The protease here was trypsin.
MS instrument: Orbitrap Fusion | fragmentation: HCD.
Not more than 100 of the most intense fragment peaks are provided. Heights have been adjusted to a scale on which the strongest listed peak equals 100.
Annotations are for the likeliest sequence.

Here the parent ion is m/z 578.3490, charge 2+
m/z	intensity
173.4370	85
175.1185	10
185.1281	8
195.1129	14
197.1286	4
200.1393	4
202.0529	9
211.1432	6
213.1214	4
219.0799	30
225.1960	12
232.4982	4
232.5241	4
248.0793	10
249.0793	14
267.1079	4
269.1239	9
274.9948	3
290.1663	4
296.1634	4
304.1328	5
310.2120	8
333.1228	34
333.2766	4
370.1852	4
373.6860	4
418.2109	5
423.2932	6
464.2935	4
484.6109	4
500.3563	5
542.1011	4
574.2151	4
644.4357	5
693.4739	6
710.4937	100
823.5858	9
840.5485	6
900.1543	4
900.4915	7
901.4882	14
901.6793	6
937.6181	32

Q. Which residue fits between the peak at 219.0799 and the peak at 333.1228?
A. A residue mass of 114.0429, that of asparagine (N), matches the observed gap of 114.0429.

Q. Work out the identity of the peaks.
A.
* 175.1185 = y(1)
* 211.1432 = internal LP
* 219.0799 = b(2)
* 269.1239 = b(3)-CH4SO
* 310.2120 = internal PLV
* 333.1228 = b(3)
* 500.3563 = y(4)
* 710.4937 = y(6)
* 937.6181 = y(8)

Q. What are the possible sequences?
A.
1. AM[Oxidation]NLPLVIIR (high, 99%)

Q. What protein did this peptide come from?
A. Transcriptional regulator, Purine operon repressor (purR, Q181B6), residues 151 to 160.

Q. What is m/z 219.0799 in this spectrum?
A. The signal at m/z 219.0799 is annotated b(2): the first 2 residues (AM), charge 1+.

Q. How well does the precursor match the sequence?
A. The expected m/z is 578.3496, making the error -1.0 ppm.

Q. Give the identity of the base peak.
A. At m/z 710.4937: y(6), corresponding to the last 6 residues (PLVIIR), charge 1+.